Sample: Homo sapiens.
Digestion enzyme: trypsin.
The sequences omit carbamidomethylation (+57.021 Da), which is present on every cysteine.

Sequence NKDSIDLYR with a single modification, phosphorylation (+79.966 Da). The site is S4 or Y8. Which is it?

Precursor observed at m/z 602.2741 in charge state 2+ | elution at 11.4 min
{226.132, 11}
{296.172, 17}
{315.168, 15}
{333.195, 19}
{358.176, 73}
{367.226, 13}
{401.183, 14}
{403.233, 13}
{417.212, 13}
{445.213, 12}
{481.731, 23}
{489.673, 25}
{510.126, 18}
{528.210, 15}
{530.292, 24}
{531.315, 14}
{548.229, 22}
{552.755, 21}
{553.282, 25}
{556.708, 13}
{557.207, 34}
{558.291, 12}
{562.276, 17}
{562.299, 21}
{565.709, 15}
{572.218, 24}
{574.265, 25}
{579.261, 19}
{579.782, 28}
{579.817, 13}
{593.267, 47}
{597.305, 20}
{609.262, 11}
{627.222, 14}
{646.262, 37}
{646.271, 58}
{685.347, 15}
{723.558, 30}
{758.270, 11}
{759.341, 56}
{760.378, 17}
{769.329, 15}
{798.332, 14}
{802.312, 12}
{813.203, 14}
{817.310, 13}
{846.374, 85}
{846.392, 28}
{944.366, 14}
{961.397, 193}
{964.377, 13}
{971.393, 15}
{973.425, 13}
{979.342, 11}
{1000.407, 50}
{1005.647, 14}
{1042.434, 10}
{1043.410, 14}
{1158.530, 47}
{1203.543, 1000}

Site = Y8; peptide = NKDSIDLY(+79.97)R. Y8 fits b4 at 445.213, y4 at 646.262 and y5 at 759.341; the alternative, S4, fails to.

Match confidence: high, 99%
Assignments:
358.176  b3
417.212  a4
445.213  b4
530.292  a5
553.282  precursor-H3PO4²⁺
558.291  b5
593.267  precursor-H2O²⁺
646.262  y4
759.341  y5
846.374  y6
944.366  y7-NH3
961.397  y7
1203.543  precursor